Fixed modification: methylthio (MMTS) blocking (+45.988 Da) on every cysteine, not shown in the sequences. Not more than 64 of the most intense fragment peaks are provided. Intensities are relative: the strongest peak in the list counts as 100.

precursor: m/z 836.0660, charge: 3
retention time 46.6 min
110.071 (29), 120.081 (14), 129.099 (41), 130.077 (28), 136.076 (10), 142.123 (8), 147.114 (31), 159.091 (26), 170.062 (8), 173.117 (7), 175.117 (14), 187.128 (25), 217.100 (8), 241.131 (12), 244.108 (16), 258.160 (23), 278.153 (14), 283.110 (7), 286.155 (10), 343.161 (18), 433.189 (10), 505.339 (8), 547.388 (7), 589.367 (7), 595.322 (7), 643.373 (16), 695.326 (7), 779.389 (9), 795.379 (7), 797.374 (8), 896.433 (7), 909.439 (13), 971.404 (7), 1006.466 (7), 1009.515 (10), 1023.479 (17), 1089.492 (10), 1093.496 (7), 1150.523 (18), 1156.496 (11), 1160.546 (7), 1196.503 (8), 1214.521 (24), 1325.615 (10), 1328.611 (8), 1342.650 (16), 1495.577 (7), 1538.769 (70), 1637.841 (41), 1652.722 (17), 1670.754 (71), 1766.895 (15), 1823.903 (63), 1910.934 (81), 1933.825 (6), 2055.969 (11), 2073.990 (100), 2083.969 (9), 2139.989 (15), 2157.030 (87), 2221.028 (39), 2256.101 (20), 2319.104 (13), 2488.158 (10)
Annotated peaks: y1 = 175.117 | y10 = 1089.492 | y12 = 1342.650 | y14 = 1538.769 | y15 = 1637.841 | y16 = 1766.895 | y17 = 1823.903 | y18 = 1910.934 | y19 = 2073.990 | y20 = 2221.028 | y21^2 = 1160.546 | b2 = 286.155 | b3 = 433.189 | y12-NH3 = 1325.615 | y19-H2O = 2055.969 | y20-CH4SO = 2157.030 | y21-CH4SO = 2256.101 | a2 = 258.160 | immonium Y = 136.076 | immonium W = 159.091
Sequence: WVM[+15.9949]YSGEVPVPRPGACINNQAR (confident)
Precursor mass error: +1.8 ppm; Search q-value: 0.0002; Protein: Semaphorin-1A (sema4e, A0AAD8FPN0); Protein positions: 358-379; Order not fixed by the main ion series: P9-V10, P11-R12, P13-A21

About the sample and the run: Source species: Acipenser baerii. The sample: material: seminal plasma; treatment: LH-RH injection. The peptides come from proteins digested with trypsin. The measurements were made on Orbitrap Exploris 480.